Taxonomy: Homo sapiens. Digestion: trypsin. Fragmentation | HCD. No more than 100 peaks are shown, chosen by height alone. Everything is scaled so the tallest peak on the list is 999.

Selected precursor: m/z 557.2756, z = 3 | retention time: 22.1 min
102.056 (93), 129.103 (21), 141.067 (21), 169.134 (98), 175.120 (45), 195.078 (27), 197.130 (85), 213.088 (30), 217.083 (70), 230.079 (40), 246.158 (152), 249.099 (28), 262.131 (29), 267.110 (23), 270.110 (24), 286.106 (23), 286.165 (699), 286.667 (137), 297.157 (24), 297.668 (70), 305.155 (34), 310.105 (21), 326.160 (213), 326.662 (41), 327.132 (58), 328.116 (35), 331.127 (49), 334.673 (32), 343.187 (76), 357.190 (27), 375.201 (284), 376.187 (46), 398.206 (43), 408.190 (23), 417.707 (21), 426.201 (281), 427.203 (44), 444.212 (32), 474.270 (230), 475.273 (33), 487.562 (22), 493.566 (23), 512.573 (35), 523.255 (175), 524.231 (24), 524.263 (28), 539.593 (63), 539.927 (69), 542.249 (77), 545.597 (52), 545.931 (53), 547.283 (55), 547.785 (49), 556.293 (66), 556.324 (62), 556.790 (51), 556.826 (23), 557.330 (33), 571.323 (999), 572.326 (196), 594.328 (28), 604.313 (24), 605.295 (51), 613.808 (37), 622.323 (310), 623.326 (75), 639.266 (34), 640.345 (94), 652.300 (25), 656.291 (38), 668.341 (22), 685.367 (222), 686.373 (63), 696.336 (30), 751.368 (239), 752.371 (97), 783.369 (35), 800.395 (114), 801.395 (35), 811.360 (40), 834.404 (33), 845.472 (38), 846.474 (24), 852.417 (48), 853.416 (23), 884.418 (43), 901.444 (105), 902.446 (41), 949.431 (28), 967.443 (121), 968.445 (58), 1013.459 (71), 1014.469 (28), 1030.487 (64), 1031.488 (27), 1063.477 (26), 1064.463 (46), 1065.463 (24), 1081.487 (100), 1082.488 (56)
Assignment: VGTGEPVETDNPVEAR - very strong, 99%
Formula: C69H112N20O28 | Theoretical neutral mass: 1668.7955 Da | Share of listed intensity explained: 76% | Bond coverage: 10 of 15 | Source protein: Titin (TTN, Q8WZ42) | Location: 14097-14112 | Protein's organism: Homo sapiens
Assignments: 102.056 imm(E), 129.103 a2, 169.134 int. PV-CO, 175.120 y1, 197.130 int. PV, 217.083 int. TD, 230.079 int. DN, 246.158 y2, 286.165 y5(2+), 286.667 y5(2+)+i, 297.157 b4-H2O, 327.132 int. DNP, 331.127 int. TDN, 334.673 y6-NH3(2+), 343.187 y6(2+), 357.190 y3-H2O, 375.201 y3, 426.201 b5-H2O, 427.203 b5-H2O+i, 444.212 b5, 474.270 y4, 475.273 y4+i, 523.255 b6-H2O, 524.263 b6-H2O+i, 542.249 int. PVETD, 571.323 y5, 572.326 y5+i, 605.295 y11-NH3(2+), 613.808 y11(2+), 622.323 b7-H2O, 623.326 b7-H2O+i, 656.291 int. PVETDN, 668.341 y6-NH3, 685.367 y6, 686.373 y6+i, 751.368 b8-H2O, 752.371 b8-H2O+i, 783.369 y7-NH3, 800.395 y7, 801.395 y7+i, 852.417 b9-H2O, 853.416 b9-H2O+i, 884.418 y8-NH3, 901.444 y8, 902.446 y8+i, 967.443 b10-H2O, 968.445 b10-H2O+i, 1013.459 y9-NH3, 1014.469 y9-NH3+i, 1030.487 y9, 1031.488 y9+i, 1081.487 b11-H2O, 1082.488 b11-H2O+i